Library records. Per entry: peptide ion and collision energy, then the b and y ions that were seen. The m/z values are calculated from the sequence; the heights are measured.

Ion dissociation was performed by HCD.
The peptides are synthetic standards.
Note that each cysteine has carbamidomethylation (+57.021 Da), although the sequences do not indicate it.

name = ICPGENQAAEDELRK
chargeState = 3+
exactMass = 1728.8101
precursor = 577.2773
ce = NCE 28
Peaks
m/z 728.85 ab 1.00 label y13^2+, m/z 274.12 ab 0.12 label b2, m/z 680.33 ab 0.04 label y12^2+, m/z 808.87 ab 0.04 label y14^2+, m/z 860.45 ab 0.04 label y7
m/z 931.48 ab 0.03 label y8, m/z 660.37 ab 0.02 label y5, m/z 789.41 ab 0.02 label y6, m/z 416.30 ab 0.01 label y3, m/z 545.34 ab 0.01 label y4
m/z 587.30 ab 0.01 label y10^2+, m/z 651.82 ab 0.01 label y11^2+, m/z 1173.59 ab 0.01 label y10

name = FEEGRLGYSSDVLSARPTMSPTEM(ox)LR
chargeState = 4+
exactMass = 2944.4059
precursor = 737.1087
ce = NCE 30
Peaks
m/z 803.41 ab 1.00 label y14^2+, m/z 746.87 ab 0.93 label y13^2+, m/z 890.44 ab 0.75 label y24^3+, m/z 277.12 ab 0.39 label b2, m/z 933.45 ab 0.31 label y25^3+
m/z 852.94 ab 0.29 label y15^2+, m/z 1241.54 ab 0.28 label b11, m/z 621.28 ab 0.26 label b11^2+, m/z 847.42 ab 0.21 label y23^3+, m/z 910.46 ab 0.21 label y16^2+
m/z 703.35 ab 0.18 label y12^2+, m/z 762.38 ab 0.18 label y6, m/z 381.69 ab 0.16 label y6^2+, m/z 884.44 ab 0.15 label b16^2+, m/z 953.97 ab 0.14 label y17^2+
m/z 952.45 ab 0.13 label b8, m/z 789.39 ab 0.10 label b7, m/z 997.49 ab 0.09 label y18^2+, m/z 1340.61 ab 0.08 label b12, m/z 619.28 ab 0.06 label b5
m/z 665.33 ab 0.06 label y5, m/z 732.37 ab 0.06 label b6, m/z 1039.48 ab 0.06 label b9, m/z 1092.52 ab 0.06 label b20^2+, m/z 670.81 ab 0.05 label b12^2+
m/z 849.41 ab 0.05 label y7, m/z 175.12 ab 0.04 label y1, m/z 406.16 ab 0.04 label b3, m/z 425.21 ab 0.04 label y7^2+, m/z 520.25 ab 0.04 label b9^2+
m/z 564.28 ab 0.04 label y4, m/z 667.83 ab 0.04 label y11^2+, m/z 983.49 ab 0.04 label b18^2+, m/z 1049.01 ab 0.04 label b19^2+, m/z 1126.52 ab 0.04 label b10
m/z 1178.55 ab 0.04 label y10, m/z 435.24 ab 0.03 label y3, m/z 589.78 ab 0.03 label y10^2+, m/z 1079.02 ab 0.03 label y19^2+, m/z 395.20 ab 0.02 label b7^2+
m/z 476.73 ab 0.02 label b8^2+, m/z 828.42 ab 0.02 label y22^3+, m/z 1107.53 ab 0.02 label y20^2+, m/z 770.87 ab 0.01 label b14^2+

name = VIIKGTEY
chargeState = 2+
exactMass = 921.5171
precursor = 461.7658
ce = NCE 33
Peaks
m/z 710.37 ab 1.00 label y6, m/z 182.08 ab 0.64 label y1, m/z 597.29 ab 0.58 label y5, m/z 213.16 ab 0.49 label b2, m/z 823.46 ab 0.16 label y7
m/z 311.12 ab 0.06 label y2, m/z 469.19 ab 0.06 label y4, m/z 612.41 ab 0.06 label b6, m/z 741.45 ab 0.06 label b7, m/z 326.24 ab 0.04 label b3
m/z 511.36 ab 0.03 label b5, m/z 412.17 ab 0.02 label y3, m/z 454.34 ab 0.01 label b4

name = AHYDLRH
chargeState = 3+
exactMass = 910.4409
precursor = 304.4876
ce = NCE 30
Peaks
m/z 213.13 ab 1.00 label y3^2+, m/z 156.08 ab 0.87 label y1, m/z 209.10 ab 0.67 label b2, m/z 312.18 ab 0.47 label y2, m/z 540.29 ab 0.38 label y4
m/z 425.26 ab 0.37 label y3, m/z 352.18 ab 0.19 label y5^2+, m/z 703.35 ab 0.09 label y5, m/z 372.17 ab 0.08 label b3, m/z 487.19 ab 0.06 label b4
m/z 270.65 ab 0.05 label y4^2+, m/z 420.71 ab 0.04 label y6^2+, m/z 156.59 ab 0.03 label y2^2+

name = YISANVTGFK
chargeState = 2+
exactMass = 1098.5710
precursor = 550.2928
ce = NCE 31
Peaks
m/z 823.43 ab 1.00 label y8, m/z 277.15 ab 0.17 label b2, m/z 452.25 ab 0.14 label y4, m/z 147.11 ab 0.12 label y1, m/z 351.20 ab 0.09 label y3
m/z 665.36 ab 0.08 label y6, m/z 736.40 ab 0.08 label y7, m/z 936.51 ab 0.07 label y9, m/z 551.32 ab 0.04 label y5, m/z 294.18 ab 0.03 label y2
m/z 364.19 ab 0.02 label b3, m/z 806.40 ab 0.02 label b8, m/z 648.34 ab 0.01 label b6

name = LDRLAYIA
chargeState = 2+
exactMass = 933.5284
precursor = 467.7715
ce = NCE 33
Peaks
m/z 732.40 ab 1.00 label b6, m/z 569.34 ab 0.30 label b5, m/z 203.14 ab 0.08 label y2, m/z 845.49 ab 0.07 label b7, m/z 385.22 ab 0.05 label b3
m/z 498.30 ab 0.03 label b4, m/z 821.45 ab 0.01 label y7

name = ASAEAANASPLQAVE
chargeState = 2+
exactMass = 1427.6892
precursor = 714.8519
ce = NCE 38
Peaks
m/z 148.06 ab 1.00 label y1, m/z 247.13 ab 0.68 label y2, m/z 359.16 ab 0.46 label b4, m/z 430.19 ab 0.36 label b5, m/z 773.34 ab 0.32 label b9
m/z 686.31 ab 0.29 label b8, m/z 159.08 ab 0.28 label b2, m/z 501.23 ab 0.24 label b6, m/z 615.27 ab 0.24 label b7, m/z 230.11 ab 0.16 label b3
m/z 983.48 ab 0.10 label b11, m/z 656.36 ab 0.09 label y6, m/z 446.22 ab 0.06 label y4, m/z 743.39 ab 0.05 label y7, m/z 870.40 ab 0.04 label b10
m/z 318.17 ab 0.02 label y3

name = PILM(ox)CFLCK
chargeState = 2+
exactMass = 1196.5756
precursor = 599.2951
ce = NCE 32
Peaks
m/z 987.45 ab 1.00 label y7, m/z 211.14 ab 0.87 label b2, m/z 307.14 ab 0.63 label y2, m/z 874.36 ab 0.41 label y6, m/z 727.33 ab 0.40 label y5
m/z 567.30 ab 0.38 label y4, m/z 147.11 ab 0.28 label y1, m/z 1100.53 ab 0.24 label y8, m/z 420.23 ab 0.20 label y3, m/z 324.23 ab 0.17 label b3
m/z 778.36 ab 0.17 label b6, m/z 471.26 ab 0.12 label b4, m/z 494.23 ab 0.11 label y7^2+, m/z 631.29 ab 0.11 label b5, m/z 891.45 ab 0.08 label b7
m/z 437.68 ab 0.05 label y6^2+, m/z 550.77 ab 0.02 label y8^2+

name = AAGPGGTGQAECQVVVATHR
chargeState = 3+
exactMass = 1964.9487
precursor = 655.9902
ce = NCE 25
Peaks
m/z 682.40 ab 1.00 label y6, m/z 583.33 ab 0.77 label y5, m/z 727.86 ab 0.68 label y13^2+, m/z 835.41 ab 0.64 label y16^2+, m/z 912.44 ab 0.64 label y18^2+
m/z 806.90 ab 0.55 label y15^2+, m/z 883.93 ab 0.55 label y17^2+, m/z 778.39 ab 0.50 label y14^2+, m/z 484.26 ab 0.45 label y4, m/z 781.47 ab 0.32 label y7
m/z 341.70 ab 0.23 label y6^2+, m/z 413.23 ab 0.23 label y3, m/z 635.32 ab 0.23 label y11^2+, m/z 897.41 ab 0.18 label b11, m/z 1185.50 ab 0.18 label b13
m/z 143.08 ab 0.14 label b2, m/z 200.10 ab 0.14 label b3, m/z 292.17 ab 0.14 label y5^2+, m/z 354.18 ab 0.14 label b5, m/z 411.20 ab 0.14 label b6
m/z 535.28 ab 0.14 label y9^2+, m/z 512.25 ab 0.09 label b7, m/z 599.80 ab 0.09 label y10^2+, m/z 697.33 ab 0.09 label b9, m/z 909.53 ab 0.09 label y8
m/z 1284.56 ab 0.09 label b14, m/z 175.12 ab 0.05 label y1, m/z 312.18 ab 0.05 label y2, m/z 391.24 ab 0.05 label y7^2+, m/z 569.27 ab 0.05 label b8
m/z 699.35 ab 0.05 label y12^2+, m/z 768.36 ab 0.05 label b10

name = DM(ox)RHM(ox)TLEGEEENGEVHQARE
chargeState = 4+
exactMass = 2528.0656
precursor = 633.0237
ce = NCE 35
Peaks
m/z 640.32 ab 1.00 label y5, m/z 503.26 ab 0.79 label y4, m/z 739.38 ab 0.43 label y6, m/z 320.66 ab 0.39 label y5^2+, m/z 402.66 ab 0.39 label b6^2+
m/z 375.20 ab 0.37 label y3, m/z 742.32 ab 0.27 label y13^2+, m/z 925.45 ab 0.25 label y8, m/z 584.77 ab 0.24 label y10^2+, m/z 352.14 ab 0.23 label b5^2+
m/z 556.23 ab 0.23 label b4, m/z 649.29 ab 0.21 label y11^2+, m/z 523.72 ab 0.18 label b8^2+, m/z 370.20 ab 0.16 label y6^2+, m/z 463.23 ab 0.15 label y8^2+
m/z 520.25 ab 0.14 label y9^2+, m/z 681.28 ab 0.14 label b11^2+, m/z 148.06 ab 0.13 label y1, m/z 278.62 ab 0.13 label b4^2+, m/z 1039.49 ab 0.13 label y9
m/z 713.81 ab 0.12 label y12^2+, m/z 806.85 ab 0.12 label y14^2+, m/z 304.16 ab 0.11 label y2, m/z 868.43 ab 0.11 label y7, m/z 616.76 ab 0.10 label b10^2+
m/z 745.80 ab 0.08 label b12^2+, m/z 419.17 ab 0.07 label b3, m/z 459.20 ab 0.07 label b7^2+, m/z 895.85 ab 0.07 label b15^2+, m/z 552.23 ab 0.06 label b9^2+
m/z 831.33 ab 0.06 label b14^2+, m/z 1168.53 ab 0.06 label y10, m/z 703.27 ab 0.04 label b5, m/z 1046.44 ab 0.03 label b8